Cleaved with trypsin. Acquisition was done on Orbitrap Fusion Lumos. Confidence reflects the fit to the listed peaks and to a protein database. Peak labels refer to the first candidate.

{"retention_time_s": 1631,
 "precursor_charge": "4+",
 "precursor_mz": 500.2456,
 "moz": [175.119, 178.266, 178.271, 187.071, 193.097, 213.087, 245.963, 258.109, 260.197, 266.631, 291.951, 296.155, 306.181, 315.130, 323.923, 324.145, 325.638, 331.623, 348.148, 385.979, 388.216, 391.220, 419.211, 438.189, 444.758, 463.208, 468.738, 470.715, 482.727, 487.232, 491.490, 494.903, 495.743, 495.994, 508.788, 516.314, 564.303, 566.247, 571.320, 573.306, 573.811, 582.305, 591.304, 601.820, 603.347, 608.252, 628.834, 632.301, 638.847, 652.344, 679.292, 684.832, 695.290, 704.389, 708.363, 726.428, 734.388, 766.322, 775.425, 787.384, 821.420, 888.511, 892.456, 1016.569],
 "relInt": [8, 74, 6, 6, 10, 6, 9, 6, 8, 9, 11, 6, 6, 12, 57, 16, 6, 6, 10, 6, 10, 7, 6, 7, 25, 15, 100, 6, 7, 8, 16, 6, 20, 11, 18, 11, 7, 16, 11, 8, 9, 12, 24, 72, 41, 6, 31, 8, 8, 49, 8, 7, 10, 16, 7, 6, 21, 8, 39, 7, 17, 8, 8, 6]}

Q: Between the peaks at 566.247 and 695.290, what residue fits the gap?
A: Spacing 129.043 -> glutamate (E), residue mass 129.043.

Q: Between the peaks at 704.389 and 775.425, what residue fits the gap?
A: Gap 71.036: alanine (A), residue mass 71.037.

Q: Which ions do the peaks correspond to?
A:
  175.119 y1
  463.208 y3
  591.304 y4
  296.155 y4++
  704.389 y5
  775.425 y6
  388.216 y6++
  888.511 y7
  444.758 y7++
  1016.569 y8
  508.788 y8++
  573.306 y9++
  601.820 y10++
  652.344 y11++
  324.145 b2
  438.189 b3
  566.247 b4
  695.290 b5
  348.148 b5++
  564.303 y9-H2O++
  495.743 parent-H2O++++
  495.994 parent-NH3++++
  315.130 GEQ internal
  573.811 y9++ M+1

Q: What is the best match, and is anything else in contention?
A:
  WHNQETGEQIAIKQC[+57.0215]R, 99%

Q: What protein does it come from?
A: Inhibitor of nuclear factor kappa-B kinase subunit beta (IKBKB, O14920), residues 32 to 47.

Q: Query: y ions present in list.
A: y1, y3, y4, y5, y6, y7, y8, y9, y10 and y11.

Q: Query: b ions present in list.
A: b2, b3, b4 and b5.